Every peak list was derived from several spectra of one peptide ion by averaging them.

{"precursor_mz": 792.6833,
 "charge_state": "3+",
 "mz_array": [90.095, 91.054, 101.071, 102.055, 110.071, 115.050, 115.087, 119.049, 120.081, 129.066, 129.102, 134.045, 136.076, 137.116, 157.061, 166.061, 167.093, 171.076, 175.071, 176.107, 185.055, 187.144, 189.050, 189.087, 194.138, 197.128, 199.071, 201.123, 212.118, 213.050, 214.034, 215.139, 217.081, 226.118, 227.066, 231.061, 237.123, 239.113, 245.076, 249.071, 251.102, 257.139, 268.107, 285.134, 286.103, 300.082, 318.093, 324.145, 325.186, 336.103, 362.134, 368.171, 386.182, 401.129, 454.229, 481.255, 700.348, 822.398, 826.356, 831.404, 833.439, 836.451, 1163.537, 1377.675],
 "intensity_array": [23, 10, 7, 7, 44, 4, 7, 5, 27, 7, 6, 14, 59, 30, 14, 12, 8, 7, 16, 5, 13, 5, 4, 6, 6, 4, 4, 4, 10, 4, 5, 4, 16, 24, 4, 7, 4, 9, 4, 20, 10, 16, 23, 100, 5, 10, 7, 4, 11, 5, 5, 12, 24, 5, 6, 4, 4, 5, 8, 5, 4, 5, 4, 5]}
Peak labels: 134.045 = y1, 249.071 = y2, 336.103 = y3, 285.134 = b2, 386.182 = b3, 836.451 = b8, 831.404 = b16(2+), 231.061 = y2-H2O, 318.093 = y3-H2O, 368.171 = b3-H2O, 481.255 = b4-H2O, 822.398 = b16-H2O(2+), 257.139 = a2, 115.050 = GG internal, 129.066 = GA internal, 187.144 = TL-CO internal, 189.087 = TD-CO internal, 194.138 = GK(+8) internal, 197.128 = TL-H2O internal, 199.071 = TD-H2O internal, 201.123 = LS internal, 215.139 = TL internal, 217.081 = TD internal, 226.118 = PQ internal, 227.066 = ED-H2O internal, 239.113 = HT internal, 245.076 = ED internal, 325.186 = PQV internal, 454.229 = PQVE internal, 101.071 = immonium Q, 102.055 = immonium E, 110.071 = immonium H, 120.081 = immonium F, 136.076 = immonium Y
Possible identities:
  FHTLSGGK(+8)PQVEGAEDYTDSDD | 90%
Modified residues: a heavy SILAC label on K8
Chemical formula: C94[13C]6H146N24[15N]2O41
Explained intensity: 64%
Cleavages seen: 7 of 21
Source protein: Macrodomain Ori protein (maoP, P0ADN2)
Residues: 91-112
Protein's organism: Escherichia coli

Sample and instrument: Source organism: Escherichia coli. Ions fragmented via HCD.